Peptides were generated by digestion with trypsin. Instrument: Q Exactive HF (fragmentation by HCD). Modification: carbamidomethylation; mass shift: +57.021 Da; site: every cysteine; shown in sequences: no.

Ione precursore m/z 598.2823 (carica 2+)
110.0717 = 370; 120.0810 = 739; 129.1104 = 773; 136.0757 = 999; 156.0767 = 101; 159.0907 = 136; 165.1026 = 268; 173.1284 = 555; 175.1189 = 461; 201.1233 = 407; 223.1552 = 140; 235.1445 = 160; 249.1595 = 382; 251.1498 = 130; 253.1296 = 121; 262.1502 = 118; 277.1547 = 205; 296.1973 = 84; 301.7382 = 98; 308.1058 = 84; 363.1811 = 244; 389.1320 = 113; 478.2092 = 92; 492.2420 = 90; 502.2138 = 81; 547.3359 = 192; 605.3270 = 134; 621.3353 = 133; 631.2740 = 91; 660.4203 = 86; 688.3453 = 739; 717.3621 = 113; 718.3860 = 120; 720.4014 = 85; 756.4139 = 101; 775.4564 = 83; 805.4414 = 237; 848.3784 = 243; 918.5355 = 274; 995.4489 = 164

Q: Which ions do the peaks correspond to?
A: y1 +R (175.1189) | y3 +MG (363.1811) | y4 +D (478.2092) | y6 +PL (688.3453) | y7 +C (848.3784) | y8 +F (995.4489) | b2 +SL (201.1233) | a2 (173.1284) | Imm-F (120.0810)

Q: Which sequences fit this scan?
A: SLFCPLDMGR
Probability correct: 99%

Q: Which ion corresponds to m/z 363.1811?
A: m/z 363.1811 represents y3, namely the last 3 residues (MGR), charge 1+.

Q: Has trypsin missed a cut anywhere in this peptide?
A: No, none.